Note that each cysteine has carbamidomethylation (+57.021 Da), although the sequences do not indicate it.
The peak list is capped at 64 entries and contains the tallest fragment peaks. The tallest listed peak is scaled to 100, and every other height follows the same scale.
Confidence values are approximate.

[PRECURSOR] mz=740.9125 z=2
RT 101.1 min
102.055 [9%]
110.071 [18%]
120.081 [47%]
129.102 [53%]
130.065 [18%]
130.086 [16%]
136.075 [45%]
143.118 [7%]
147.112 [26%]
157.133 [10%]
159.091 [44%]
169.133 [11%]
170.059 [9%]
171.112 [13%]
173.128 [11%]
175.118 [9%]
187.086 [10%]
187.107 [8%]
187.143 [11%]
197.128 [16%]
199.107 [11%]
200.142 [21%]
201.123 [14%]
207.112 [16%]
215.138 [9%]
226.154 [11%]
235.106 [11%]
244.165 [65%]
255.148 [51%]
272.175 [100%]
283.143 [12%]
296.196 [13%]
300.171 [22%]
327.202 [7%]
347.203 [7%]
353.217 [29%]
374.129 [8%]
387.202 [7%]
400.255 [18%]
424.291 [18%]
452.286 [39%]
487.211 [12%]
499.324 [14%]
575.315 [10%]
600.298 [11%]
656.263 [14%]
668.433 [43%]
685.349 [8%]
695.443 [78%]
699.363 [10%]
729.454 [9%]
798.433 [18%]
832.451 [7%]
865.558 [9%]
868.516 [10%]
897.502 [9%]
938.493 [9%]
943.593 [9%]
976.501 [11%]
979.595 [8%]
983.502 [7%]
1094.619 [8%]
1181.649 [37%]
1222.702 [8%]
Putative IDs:
* WLSDNGIPVVGVPK (confident, 99%)
Elemental formula: C69H109N17O19
Theoretical neutral mass: 1479.8086 Da
Precursor mass error: +1.3 ppm
Cleavages seen: 9 of 13
Precursor neutral mass: 1479.810 Da
Stretches of unproven order: W1-L2, G6-I7, P8-V9, G11-V12
Annotation:
102.055 [9%] "?"
110.071 [18%] "?"
120.081 [47%] "?"
129.102 [53%] "y1-18"
130.065 [18%] "?"
130.086 [16%] "y1-17"
136.075 [45%] "?"
143.118 [7%] "?"
147.112 [26%] "y1"
157.133 [10%] "?"
159.091 [44%] "W immonium"
169.133 [11%] "?"
170.059 [9%] "?"
171.112 [13%] "?"
173.128 [11%] "?"
175.118 [9%] "?"
187.086 [10%] "?"
187.107 [8%] "?"
187.143 [11%] "?"
197.128 [16%] "?"
199.107 [11%] "?"
200.142 [21%] "?"
201.123 [14%] "?"
207.112 [16%] "?"
215.138 [9%] "?"
226.154 [11%] "y2-18"
235.106 [11%] "?"
244.165 [65%] "y2"
255.148 [51%] "?"
272.175 [100%] "a2"
283.143 [12%] "?"
296.196 [13%] "internal-PVV"
300.171 [22%] "b2"
327.202 [7%] "?"
347.203 [7%] "?"
353.217 [29%] "internal-PVVG"
374.129 [8%] "internal-SDNG"
387.202 [7%] "b3"
400.255 [18%] "y4"
424.291 [18%] "?"
452.286 [39%] "internal-PVVGV"
487.211 [12%] "?"
499.324 [14%] "y5"
575.315 [10%] "?"
600.298 [11%] "?"
656.263 [14%] "b6-17"
668.433 [43%] "?"
685.349 [8%] "?"
695.443 [78%] "y7"
699.363 [10%] "?"
729.454 [9%] "?"
798.433 [18%] "?"
832.451 [7%] "?"
865.558 [9%] "y9"
868.516 [10%] "?"
897.502 [9%] "?"
938.493 [9%] "?"
943.593 [9%] "?"
976.501 [11%] "?"
979.595 [8%] "y10"
983.502 [7%] "?"
1094.619 [8%] "y11"
1181.649 [37%] "y12"
1222.702 [8%] "?"

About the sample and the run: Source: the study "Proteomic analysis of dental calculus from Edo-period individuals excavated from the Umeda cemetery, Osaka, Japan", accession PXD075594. Conditions of this sample: organism: Homo sapiens; material: dental calculus (archaeological). Proteolysis: trypsin. Mass spectrometer Q Exactive Plus, fragmentation HCD.